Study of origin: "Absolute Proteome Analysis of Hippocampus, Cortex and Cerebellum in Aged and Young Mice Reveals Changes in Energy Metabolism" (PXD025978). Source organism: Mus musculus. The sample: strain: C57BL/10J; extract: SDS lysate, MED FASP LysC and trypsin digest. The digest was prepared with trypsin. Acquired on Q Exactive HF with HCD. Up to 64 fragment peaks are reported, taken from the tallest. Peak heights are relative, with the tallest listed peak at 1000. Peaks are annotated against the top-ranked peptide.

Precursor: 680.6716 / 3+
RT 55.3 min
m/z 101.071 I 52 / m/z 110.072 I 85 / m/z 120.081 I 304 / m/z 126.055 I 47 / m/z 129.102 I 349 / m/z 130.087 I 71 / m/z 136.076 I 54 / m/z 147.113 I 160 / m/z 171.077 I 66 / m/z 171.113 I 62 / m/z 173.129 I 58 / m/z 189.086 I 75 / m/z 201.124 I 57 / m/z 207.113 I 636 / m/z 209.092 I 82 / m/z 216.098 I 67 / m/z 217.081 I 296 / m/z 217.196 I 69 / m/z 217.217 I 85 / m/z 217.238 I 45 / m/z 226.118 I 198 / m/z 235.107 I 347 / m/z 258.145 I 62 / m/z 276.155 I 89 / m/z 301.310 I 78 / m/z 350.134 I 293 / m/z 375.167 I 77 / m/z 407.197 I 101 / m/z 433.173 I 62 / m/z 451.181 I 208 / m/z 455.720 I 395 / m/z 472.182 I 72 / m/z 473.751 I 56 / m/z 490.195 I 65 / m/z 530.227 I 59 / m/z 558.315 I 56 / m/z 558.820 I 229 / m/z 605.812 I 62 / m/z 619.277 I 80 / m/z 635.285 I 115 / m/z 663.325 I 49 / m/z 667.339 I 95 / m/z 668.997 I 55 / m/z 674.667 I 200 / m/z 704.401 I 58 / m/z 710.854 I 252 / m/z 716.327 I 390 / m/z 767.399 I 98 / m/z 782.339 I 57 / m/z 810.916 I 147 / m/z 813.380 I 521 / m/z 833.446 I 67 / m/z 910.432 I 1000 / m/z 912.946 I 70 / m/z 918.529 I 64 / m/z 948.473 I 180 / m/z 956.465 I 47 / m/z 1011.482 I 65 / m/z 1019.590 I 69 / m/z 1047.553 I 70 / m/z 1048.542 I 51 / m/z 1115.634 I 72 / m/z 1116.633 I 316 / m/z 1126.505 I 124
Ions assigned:
147.113	y1 +K
704.401	y7
833.446	y8 +E
948.473	y9 +D
1047.553	y10 +V
667.339	y13^2 +GTQ
710.854	y14^2 +S
767.399	y15^2 +L
810.916	y16^2 +S
912.946	y18^2 +GF
956.465	y19^2 +S
216.098	b2 +QS
129.102	y1-H2O
130.087	y1-NH3
490.195	b5-NH3
101.071	a1
674.667	p-H2O^3
258.145	int LSG
120.081	imm(F)
Ranking:
  QSGFSLSGTQVDEGVRSASK (0.99)
Modifications: none
Chemical formula: C84H138N26O33
Theoretical neutral mass: 2038.9920 Da
Matched intensity: 25%
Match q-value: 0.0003
Taxon: Mus musculus
Peptide ends: one end was not made by the enzyme
Order not fixed by the main ion series: G3-F4, G8-Q10, G14-S19